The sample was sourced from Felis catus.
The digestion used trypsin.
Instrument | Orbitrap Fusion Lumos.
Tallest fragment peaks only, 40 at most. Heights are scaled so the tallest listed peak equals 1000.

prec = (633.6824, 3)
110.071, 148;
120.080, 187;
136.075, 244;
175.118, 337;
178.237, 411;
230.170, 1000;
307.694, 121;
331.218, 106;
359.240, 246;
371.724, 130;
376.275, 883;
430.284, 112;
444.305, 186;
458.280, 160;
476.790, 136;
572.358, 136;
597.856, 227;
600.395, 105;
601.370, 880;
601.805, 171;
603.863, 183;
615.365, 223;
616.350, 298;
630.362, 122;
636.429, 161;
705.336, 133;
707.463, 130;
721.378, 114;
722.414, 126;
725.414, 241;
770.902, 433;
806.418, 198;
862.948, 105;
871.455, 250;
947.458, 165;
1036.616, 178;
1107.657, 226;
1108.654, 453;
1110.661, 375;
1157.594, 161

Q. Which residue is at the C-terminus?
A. Arginine, symbol R.

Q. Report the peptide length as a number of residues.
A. Residue count: 14.

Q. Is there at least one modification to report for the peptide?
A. Yes. Modification entry: a TMT 6/10/11-plex tag on the N-terminus and carbamidomethylation on C10.

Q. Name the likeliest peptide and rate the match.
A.
#1 (+229.16)-LDRQPLLEAC(+57.02)DALR, probability 99%

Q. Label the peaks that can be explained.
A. 230.170: intact tag; 770.902: b11++; 175.118: y1+; 359.240: y3+; 725.414: b4-NH3+; 597.856: b8++; 806.418: b12++; 947.458: y8+; 1157.594: y10+; 458.280: b2+; 476.790: b6++; 705.336: y6+; 371.724: b4++; 307.694: b3++; 721.378: y12++; 430.284: a2+

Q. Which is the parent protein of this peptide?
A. cysteine--tRNA ligase (CARS2, A0ABI7WHH2), residues 743 to 756.

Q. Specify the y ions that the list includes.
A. y1, y3, y6, y8, y10 and y12.